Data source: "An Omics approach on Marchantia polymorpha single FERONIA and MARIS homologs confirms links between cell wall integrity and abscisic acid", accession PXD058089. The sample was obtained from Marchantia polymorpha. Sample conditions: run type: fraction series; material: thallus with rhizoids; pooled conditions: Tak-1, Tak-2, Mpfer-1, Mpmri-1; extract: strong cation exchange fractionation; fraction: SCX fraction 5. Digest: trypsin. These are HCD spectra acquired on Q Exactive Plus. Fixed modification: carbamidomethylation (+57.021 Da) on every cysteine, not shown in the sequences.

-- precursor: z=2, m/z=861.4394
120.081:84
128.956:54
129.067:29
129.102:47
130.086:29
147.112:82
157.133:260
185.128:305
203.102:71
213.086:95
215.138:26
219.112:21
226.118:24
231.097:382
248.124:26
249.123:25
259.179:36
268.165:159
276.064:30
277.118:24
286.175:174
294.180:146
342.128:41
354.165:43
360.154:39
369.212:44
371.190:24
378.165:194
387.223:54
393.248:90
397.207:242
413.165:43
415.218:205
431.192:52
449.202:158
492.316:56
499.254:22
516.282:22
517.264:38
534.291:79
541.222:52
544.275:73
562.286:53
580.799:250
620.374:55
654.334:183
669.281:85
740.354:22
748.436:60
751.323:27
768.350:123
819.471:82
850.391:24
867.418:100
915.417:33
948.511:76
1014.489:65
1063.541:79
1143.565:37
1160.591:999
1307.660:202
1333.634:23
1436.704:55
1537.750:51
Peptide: AITEFPDEAQQVVFK (99%)
PTMs: none
Molecular formula: C79H120N18O25
Calculated mass: 1720.8672 Da
Matched intensity: 84%
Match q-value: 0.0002
Fragment assignments:
* 147.112 = y(1)
* 294.180 = y(2)
* 393.248 = y(3)
* 492.316 = y(4)
* 620.374 = y(5)
* 748.436 = y(6)
* 819.471 = y(7)
* 948.511 = y(8)
* 1063.541 = y(9)
* 1160.591 = y(10)
* 580.799 = y(10)^2
* 1307.660 = y(11)
* 654.334 = y(11)^2
* 1436.704 = y(12)
* 1537.750 = y(13)
* 185.128 = b(2)
* 286.175 = b(3)
* 415.218 = b(4)
* 562.286 = b(5)
* 129.102 = y(1)-18
* 130.086 = y(1)-17
* 1143.565 = y(10)-17
* 268.165 = b(3)-18
* 397.207 = b(4)-18
* 544.275 = b(5)-18
* 157.133 = a(2)
* 387.223 = a(4)
* 534.291 = a(5)
* 203.102 = int(TE-28)
* 213.086 = int(PD)
* 215.138 = int(IT)
* 231.097 = int(TE)
* 249.123 = int(EF-28)
* 277.118 = int(EF)
* 342.128 = int(PDE)
* 360.154 = int(FPD)
* 378.165 = int(TEF)
* 413.165 = int(PDEA)
* 541.222 = int(PDEAQ)
* 669.281 = int(PDEAQQ)
* 120.081 = imm. F